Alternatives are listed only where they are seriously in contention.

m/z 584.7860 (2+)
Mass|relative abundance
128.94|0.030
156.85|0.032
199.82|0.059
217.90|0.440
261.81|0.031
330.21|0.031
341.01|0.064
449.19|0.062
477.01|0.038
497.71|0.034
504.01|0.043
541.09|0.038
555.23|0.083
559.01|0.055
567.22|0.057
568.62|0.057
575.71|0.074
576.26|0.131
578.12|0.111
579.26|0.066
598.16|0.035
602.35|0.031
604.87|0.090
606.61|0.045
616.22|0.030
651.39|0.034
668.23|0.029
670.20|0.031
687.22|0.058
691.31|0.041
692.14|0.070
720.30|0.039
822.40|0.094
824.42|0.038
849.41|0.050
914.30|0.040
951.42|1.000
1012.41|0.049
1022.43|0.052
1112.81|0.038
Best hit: RYEEIMEAK
Reliability: 0.99
PTMs: none
Calculated monoisotopic mass: 1167.5594 Da
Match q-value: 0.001
Explained peaks: 217.90 [y2]; 330.21 [y3-NH3]; 449.19 [b3]; 575.71 [parent-H2O²⁺]; 578.12 [b4]; 691.31 [b5]; 720.30 [y6]; 822.40 [b6]; 849.41 [y7]; 951.42 [b7]; 1012.41 [y8]; 1022.43 [b8]

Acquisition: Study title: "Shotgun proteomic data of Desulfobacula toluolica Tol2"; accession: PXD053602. The sample was sourced from Desulfobacula toluolica Tol2. Conditions of this sample: strain: Tol2; material: cells. The digesting enzyme was trypsin. Data were collected on Bruker Daltonics amaZon series. Fragments were measured at unit resolution, so match them within 0.5 m/z.